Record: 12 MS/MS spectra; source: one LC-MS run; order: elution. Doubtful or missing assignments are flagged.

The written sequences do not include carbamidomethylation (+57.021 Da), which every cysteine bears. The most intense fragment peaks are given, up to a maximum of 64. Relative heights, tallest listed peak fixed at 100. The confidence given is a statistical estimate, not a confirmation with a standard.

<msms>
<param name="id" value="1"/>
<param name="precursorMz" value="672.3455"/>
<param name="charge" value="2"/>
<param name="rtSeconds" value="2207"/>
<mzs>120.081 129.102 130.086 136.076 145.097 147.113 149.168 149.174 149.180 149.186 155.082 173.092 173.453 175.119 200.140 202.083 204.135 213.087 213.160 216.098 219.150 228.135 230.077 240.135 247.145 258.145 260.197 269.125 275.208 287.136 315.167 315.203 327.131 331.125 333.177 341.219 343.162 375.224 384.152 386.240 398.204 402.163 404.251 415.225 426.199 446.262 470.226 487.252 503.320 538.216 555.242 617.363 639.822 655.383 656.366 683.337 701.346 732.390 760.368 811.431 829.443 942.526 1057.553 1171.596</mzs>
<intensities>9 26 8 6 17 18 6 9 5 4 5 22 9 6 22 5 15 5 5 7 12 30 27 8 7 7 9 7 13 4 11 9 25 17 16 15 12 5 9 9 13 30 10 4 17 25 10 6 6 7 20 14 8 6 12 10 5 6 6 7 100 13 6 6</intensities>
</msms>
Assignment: ATNDLPDNVEKK
Estimated probability: 0.99
Also possible: none found
Ions assigned:
ion	m/z
y1-H2O	129.102
y1-NH3	130.086
a2	145.097
y1	147.113
b2-H2O	155.082
b2	173.092
b3-H2O	269.125
y2	275.208
b3	287.136
internal PDN	327.131
internal TND	331.125
internal NDL	343.162
b4-H2O	384.152
y3-H2O	386.240
b4	402.163
y3	404.251
y7 2+	415.225
internal PDNV	426.199
y4	503.320
internal PDNVE	555.242
y5	617.363
internal PDNVEK	683.337
y6	732.390
y7-H2O	811.431
y7	829.443
y8	942.526
y9	1057.553
y10	1171.596

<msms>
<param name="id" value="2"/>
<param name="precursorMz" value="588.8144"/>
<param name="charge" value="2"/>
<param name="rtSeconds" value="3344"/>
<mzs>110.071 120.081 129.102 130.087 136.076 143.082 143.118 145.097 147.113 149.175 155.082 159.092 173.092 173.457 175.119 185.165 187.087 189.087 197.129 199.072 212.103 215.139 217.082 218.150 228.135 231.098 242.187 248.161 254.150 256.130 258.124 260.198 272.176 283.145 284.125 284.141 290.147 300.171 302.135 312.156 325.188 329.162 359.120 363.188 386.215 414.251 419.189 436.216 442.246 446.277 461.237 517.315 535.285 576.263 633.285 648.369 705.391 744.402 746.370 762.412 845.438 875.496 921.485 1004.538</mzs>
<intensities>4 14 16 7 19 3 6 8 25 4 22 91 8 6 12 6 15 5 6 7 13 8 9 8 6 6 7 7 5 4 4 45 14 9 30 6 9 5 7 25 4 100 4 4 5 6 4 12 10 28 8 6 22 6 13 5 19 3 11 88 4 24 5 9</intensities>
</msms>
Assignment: ATEIGGIVSSSR
Estimated probability: 0.99
Also possible: none found
Ions assigned:
ion	m/z
a2	145.097
b2-H2O	155.082
b2	173.092
y1	175.119
internal IGG	228.135
b3-H2O	284.125
b3	302.135
y4-NH3	419.189
y4	436.216
y5	535.285
y6	648.369
y7	705.391
y8-H2O	744.402
y8	762.412
y9	875.496
y10	1004.538

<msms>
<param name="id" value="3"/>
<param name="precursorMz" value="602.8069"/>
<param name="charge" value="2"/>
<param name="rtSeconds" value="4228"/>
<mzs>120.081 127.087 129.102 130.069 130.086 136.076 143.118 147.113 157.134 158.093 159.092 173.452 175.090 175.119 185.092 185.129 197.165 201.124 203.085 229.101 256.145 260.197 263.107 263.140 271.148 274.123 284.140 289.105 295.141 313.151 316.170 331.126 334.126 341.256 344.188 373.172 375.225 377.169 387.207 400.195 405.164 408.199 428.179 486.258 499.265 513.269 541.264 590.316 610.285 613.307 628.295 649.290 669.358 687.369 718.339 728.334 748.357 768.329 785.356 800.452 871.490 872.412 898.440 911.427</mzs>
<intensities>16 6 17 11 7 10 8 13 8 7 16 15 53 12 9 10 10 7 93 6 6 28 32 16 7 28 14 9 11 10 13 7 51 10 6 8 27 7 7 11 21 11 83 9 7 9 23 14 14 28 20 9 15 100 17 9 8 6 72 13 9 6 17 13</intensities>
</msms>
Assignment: MAMAIPSQN(+0.98)LK
Estimated probability: 0.99
Also possible: none found
Ions assigned:
ion	m/z
y1-H2O	129.102
y1-NH3	130.086
y1	147.113
a2	175.090
b2	203.085
y2	260.197
internal AMA	274.123
internal PSQ-H2O	295.141
internal PSQ	313.151
internal MAI	316.170
internal SQN(+0.98)	331.126
b3	334.126
y6 2+	344.188
y3	375.225
a4	377.169
internal AMAI	387.207
b4	405.164
internal PSQN(+0.98)	428.179
y4-NH3	486.258
internal PSQN(+0.98)L	541.264
y5	590.316
y6-H2O	669.358
y6	687.369
y7	800.452
y8	871.490

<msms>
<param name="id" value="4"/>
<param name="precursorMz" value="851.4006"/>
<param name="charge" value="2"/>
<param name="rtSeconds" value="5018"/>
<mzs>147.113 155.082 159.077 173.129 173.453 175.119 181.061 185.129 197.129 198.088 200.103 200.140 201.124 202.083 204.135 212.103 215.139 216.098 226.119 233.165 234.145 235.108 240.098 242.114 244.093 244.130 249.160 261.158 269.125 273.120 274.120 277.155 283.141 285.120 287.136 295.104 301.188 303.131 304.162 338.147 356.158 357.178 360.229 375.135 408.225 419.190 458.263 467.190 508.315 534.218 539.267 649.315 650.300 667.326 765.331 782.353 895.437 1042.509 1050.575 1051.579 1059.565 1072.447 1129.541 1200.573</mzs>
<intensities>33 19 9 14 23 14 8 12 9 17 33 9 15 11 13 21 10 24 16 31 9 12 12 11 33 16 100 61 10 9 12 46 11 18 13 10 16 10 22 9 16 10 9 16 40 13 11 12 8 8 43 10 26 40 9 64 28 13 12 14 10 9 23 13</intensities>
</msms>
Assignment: GAASNTASFLN(+0.98)QMFNK
Estimated probability: 0.99
Also possible: none found
Ions assigned:
ion	m/z
y1	147.113
b3	200.103
y2-NH3	244.130
y2	261.158
b4-H2O	269.125
internal ASN	273.120
internal SNT-H2O	285.120
b4	287.136
internal SNT	303.131
internal LN(+0.98)Q	357.178
internal N(+0.98)QM	375.135
y3	408.225
y4	539.267
y5-NH3	650.300
y5	667.326
y6-NH3	765.331
y6	782.353
y7	895.437
y8	1042.509
y9	1129.541
y10	1200.573

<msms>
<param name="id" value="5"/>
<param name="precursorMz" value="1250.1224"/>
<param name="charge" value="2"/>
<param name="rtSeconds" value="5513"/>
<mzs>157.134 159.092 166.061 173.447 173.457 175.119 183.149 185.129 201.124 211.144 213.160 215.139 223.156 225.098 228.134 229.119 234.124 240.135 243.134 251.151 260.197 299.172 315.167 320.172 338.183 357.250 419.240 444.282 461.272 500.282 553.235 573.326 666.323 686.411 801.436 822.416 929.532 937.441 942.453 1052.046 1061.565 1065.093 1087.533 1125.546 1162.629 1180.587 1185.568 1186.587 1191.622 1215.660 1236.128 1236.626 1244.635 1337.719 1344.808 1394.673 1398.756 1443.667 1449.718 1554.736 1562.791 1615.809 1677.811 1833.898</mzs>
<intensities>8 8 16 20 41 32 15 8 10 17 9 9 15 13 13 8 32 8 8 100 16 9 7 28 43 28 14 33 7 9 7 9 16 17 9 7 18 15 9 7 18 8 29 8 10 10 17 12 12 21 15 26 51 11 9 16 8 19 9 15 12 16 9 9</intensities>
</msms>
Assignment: LHSVNN(+0.98)GVDLEEFDKDIESPIK
Estimated probability: 0.95
Also possible: none found
Ions assigned:
ion	m/z
a2	223.156
b2	251.151
y2	260.197
b3-H2O	320.172
b3	338.183
y3	357.250
b4-H2O	419.240
y4	444.282
y5	573.326
b6	666.323
y6	686.411
y7	801.436
b8	822.416
y8	929.532
b9	937.441
y10	1191.622
y12	1449.718
y13	1562.791
y14	1677.811
y16	1833.898

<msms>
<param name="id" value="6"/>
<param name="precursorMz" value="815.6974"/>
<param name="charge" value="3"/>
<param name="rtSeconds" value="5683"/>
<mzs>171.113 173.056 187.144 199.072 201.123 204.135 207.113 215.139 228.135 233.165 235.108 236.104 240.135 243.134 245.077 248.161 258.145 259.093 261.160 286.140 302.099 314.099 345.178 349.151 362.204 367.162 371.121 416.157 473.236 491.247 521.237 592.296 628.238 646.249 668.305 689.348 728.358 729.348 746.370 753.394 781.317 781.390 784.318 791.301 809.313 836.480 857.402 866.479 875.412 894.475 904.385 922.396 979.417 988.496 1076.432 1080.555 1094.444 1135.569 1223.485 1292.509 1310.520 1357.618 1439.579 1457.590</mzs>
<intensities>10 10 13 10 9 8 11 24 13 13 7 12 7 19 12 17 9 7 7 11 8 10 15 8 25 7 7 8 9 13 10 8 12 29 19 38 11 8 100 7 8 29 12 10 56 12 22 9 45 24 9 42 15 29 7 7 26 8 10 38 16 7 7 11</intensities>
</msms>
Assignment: HN(+0.98)YTEYLGDESFLEGPTENTK
Estimated probability: 0.95
Also possible: none found
Ions assigned:
ion	m/z
internal LG	171.113
internal GD	173.056
internal SF-CO	207.113
internal LE-CO	215.139
internal FL-CO	233.165
internal SF	235.108
internal LE	243.134
internal DE	245.077
y2	248.161
internal FL	261.160
internal LGD	286.140
internal GDE	302.099
y6 2+	345.178
y3	362.204
b3	416.157
y4-H2O	473.236
y4	491.247
y5	592.296
b5-H2O	628.238
b5	646.249
y6	689.348
y7-H2O	728.358
y7-NH3	729.348
y7	746.370
a6	781.317
b6-H2O	791.301
b6	809.313
y8-H2O	857.402
y8	875.412
b7-H2O	904.385
b7	922.396
b8	979.417
y9	988.496
b9-H2O	1076.432
b9	1094.444
y10	1135.569
b10	1223.485
b11-H2O	1292.509
b11	1310.520
b12-H2O	1439.579
b12	1457.590

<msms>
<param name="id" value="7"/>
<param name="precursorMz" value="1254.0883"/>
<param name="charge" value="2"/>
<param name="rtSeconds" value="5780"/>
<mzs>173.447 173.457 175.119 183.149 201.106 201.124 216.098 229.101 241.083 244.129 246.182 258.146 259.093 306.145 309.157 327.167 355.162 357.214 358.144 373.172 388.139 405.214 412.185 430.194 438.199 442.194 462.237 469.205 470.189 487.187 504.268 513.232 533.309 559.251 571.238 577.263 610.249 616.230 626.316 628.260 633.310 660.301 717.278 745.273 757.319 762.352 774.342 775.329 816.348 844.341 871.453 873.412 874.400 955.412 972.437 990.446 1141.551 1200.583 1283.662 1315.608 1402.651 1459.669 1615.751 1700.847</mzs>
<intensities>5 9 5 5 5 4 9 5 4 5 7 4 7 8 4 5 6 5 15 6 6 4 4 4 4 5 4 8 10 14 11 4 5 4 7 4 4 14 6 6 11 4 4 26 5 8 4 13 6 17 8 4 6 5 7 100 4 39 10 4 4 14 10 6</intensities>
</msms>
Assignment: NTN(+0.98)GVTGFVGVGSDPIPMEEEEVK as its M+1 isotope
Estimated probability: 0.90
Also possible: none found
Ions assigned:
ion	m/z
internal PM-CO	201.106
internal VT	201.124
b2	216.098
internal PM	229.101
internal EE-H2O	241.083
internal VGS	244.129
y2	246.182
internal GVT	258.146
internal EE	259.093
internal TGF	306.145
y3-H2O	357.214
internal PME	358.144
internal TN(+0.98)GV	373.172
internal EEE	388.139
internal VTGF	405.214
b5-H2O	469.205
b5-NH3	470.189
internal PMEE	487.187
y4	504.268
b6-NH3	571.238
internal PMEEE	616.230
b7-NH3	628.260
y5	633.310
internal PMEEEE	745.273
y6	762.352
b8-H2O	774.342
b8-NH3	775.329
b9-H2O	873.412
b9-NH3	874.400
y8-H2O	972.437
y8	990.446
y10	1200.583
y11	1315.608
y12	1402.651
y13	1459.669
y15	1615.751

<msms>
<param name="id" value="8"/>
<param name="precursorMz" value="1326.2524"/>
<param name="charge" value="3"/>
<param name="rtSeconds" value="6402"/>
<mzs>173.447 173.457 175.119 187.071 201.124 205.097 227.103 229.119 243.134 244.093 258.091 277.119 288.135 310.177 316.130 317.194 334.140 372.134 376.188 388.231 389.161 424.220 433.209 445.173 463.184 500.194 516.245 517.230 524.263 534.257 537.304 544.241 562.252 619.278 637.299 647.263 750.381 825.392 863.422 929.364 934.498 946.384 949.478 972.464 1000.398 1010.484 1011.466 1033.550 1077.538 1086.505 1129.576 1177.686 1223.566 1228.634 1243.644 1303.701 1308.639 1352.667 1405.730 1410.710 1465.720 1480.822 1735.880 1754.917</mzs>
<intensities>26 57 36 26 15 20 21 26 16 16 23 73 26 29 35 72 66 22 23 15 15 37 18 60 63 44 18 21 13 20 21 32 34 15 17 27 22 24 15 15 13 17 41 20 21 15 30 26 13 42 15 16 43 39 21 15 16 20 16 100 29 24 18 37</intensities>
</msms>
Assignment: EGFEVLDFPCNQFGNQAPESNEEIHNFCQLNYK as its M+2 isotope
Estimated probability: 0.65
Also possible: EGFEVLDFPCN(+0.98)QFGNQAPESNEEIHNFCQLNYK as its M+1 isotope 0.10; EGFEVLDFPCNQFGN(+0.98)QAPESNEEIHNFCQLNYK as its M+1 isotope 0.10
The 1 Da shift has two readings: isotope or deamidation.
Ions assigned for the first candidate:
ion	m/z
b2	187.071
y2	310.177
b3-H2O	316.130
b3	334.140
internal PCN	372.134
internal FEV	376.188
y3	424.220
internal GFEV	433.209
b4-H2O	445.173
b4	463.184
internal PCNQ	500.194
a5	534.257
y4	537.304
b5-H2O	544.241
b5	562.252
internal PCNQF	647.263
y6	825.392
y7	972.464
y16 2+	1011.466
y8	1086.505
y9	1223.566

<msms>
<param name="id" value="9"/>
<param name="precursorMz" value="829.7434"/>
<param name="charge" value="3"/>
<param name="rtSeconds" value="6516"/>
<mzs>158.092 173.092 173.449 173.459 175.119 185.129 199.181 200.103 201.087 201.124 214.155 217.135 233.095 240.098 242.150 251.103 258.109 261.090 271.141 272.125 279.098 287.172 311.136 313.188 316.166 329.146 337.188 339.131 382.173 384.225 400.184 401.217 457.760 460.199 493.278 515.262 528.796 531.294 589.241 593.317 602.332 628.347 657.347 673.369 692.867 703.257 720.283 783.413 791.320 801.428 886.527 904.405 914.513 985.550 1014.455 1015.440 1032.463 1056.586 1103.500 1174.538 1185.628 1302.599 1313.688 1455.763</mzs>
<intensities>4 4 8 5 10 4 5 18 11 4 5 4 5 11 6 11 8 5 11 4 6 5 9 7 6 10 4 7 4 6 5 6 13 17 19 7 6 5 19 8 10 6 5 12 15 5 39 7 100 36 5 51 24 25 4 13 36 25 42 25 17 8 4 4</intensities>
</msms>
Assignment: KGTPFAAQIAAEQAAQIAMEN(-17.03)GMR
Estimated probability: 0.70
Also possible: none found
Ions assigned:
ion	m/z
y1-NH3	158.092
internal AE-CO	173.092
y1	175.119
internal IA	185.129
internal AQ	200.103
internal AE	201.087
internal QI-CO	214.155
internal ME-CO	233.095
internal EQ-H2O	240.098
internal QI	242.150
internal EQ	258.109
internal ME	261.090
internal AAQ	271.141
internal AAE	272.125
b3	287.172
internal AEQ-H2O	311.136
internal AQI	313.188
internal PFA	316.166
internal AEQ	329.146
b7 2+	337.188
b4	384.225
internal AAEQ	400.184
b8 2+	401.217
b9 2+	457.760
y4	460.199
b10 2+	493.278
internal PFAAQ	515.262
b11 2+	528.796
b5	531.294
y5	589.241
b12 2+	593.317
b6	602.332
internal PFAAQI	628.347
b13 2+	657.347
b7	673.369
b14 2+	692.867
y6-NH3	703.257
y6	720.283
b8-H2O	783.413
y7	791.320
b8	801.428
y8	904.405
b9	914.513
b10	985.550
y9-H2O	1014.455
y9-NH3	1015.440
y9	1032.463
b11	1056.586
y10	1103.500
y11	1174.538
b12	1185.628
y12	1302.599
b13	1313.688
b15	1455.763

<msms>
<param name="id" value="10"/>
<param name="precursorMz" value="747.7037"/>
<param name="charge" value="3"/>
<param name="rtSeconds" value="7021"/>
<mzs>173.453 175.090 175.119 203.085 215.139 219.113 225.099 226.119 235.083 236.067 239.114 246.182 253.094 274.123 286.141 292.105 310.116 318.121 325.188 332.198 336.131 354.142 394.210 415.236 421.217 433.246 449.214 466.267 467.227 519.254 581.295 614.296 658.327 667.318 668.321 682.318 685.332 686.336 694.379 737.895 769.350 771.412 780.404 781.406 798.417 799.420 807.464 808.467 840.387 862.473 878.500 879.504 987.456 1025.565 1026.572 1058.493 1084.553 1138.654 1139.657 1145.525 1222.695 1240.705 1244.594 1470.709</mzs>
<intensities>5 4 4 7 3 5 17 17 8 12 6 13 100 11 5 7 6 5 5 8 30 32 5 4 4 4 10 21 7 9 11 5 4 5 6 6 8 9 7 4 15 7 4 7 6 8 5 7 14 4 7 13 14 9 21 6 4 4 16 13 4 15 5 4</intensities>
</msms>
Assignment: MAAVGDLLPQVSAFASYGTGER as its M+1 isotope
Estimated probability: 0.75
Also possible: MAAVGDLLPQ(+0.98)VSAFASYGTGER 0.20
The 1 Da shift has two readings: isotope or deamidation.
Ions assigned for the first candidate:
ion	m/z
a2	175.090
y1	175.119
b2	203.085
b3	274.123
y5	519.254
b7	658.327
y6	682.318
y7	769.350
b8	771.412
y8	840.387
y9	987.456
y10	1058.493
y11	1145.525
y12	1244.594

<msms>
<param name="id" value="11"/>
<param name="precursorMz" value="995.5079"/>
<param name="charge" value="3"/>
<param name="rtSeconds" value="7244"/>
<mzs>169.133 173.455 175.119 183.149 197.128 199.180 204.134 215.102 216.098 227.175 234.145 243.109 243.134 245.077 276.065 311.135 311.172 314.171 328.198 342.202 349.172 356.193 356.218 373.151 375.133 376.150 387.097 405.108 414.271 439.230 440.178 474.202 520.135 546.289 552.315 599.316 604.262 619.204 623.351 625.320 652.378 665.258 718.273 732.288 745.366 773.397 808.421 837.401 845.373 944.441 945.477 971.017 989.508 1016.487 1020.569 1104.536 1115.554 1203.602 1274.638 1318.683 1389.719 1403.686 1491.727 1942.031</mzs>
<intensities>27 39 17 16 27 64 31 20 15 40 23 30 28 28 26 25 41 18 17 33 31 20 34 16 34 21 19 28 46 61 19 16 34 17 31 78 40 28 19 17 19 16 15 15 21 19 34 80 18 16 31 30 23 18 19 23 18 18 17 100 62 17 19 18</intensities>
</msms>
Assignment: LLDECDVVVPVN(+0.98)QIAPYLHYVNEVGK
Estimated probability: 0.45
Also possible: LLDECDVVVPVNQIAPYLHYVNEVGK as its M+1 isotope 0.35
The 1 Da shift has two readings: isotope or deamidation.
Ions assigned for the first candidate:
ion	m/z
a2	199.180
y2	204.134
b2	227.175
internal DVV	314.171
b3	342.202
internal CDV	375.133
internal DEC-H2O	387.097
internal DEC	405.108
internal CDVV	474.202
internal DECD	520.135
y5	546.289
internal PYLHYV	773.397
y7	808.421
b7	845.373
b8	944.441
y8	945.477
precursor-H2O 3+	989.508
y11	1318.683
y12	1389.719

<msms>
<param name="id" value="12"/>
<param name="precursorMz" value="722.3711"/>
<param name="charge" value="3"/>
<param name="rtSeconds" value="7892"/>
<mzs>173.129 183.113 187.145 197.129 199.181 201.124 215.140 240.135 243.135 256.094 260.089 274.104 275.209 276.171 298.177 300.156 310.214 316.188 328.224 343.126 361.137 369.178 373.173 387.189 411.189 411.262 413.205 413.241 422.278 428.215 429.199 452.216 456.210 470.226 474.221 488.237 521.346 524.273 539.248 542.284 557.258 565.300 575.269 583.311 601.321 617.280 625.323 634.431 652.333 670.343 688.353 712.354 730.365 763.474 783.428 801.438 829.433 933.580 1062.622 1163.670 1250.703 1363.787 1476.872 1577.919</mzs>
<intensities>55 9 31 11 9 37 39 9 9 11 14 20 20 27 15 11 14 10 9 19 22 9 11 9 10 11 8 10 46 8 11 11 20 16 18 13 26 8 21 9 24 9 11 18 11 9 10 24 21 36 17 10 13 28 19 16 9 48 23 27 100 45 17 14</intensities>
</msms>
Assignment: not identified

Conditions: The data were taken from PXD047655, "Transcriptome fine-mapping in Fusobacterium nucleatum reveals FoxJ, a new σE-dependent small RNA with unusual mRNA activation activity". The sample is from Fusobacterium nucleatum subsp. nucleatum ATCC 23726. The sample: strain: ATCC 23726; material: cells; genome: NZ_CP028109.1. The digesting enzyme was trypsin. Acquisition: HCD on Orbitrap Fusion.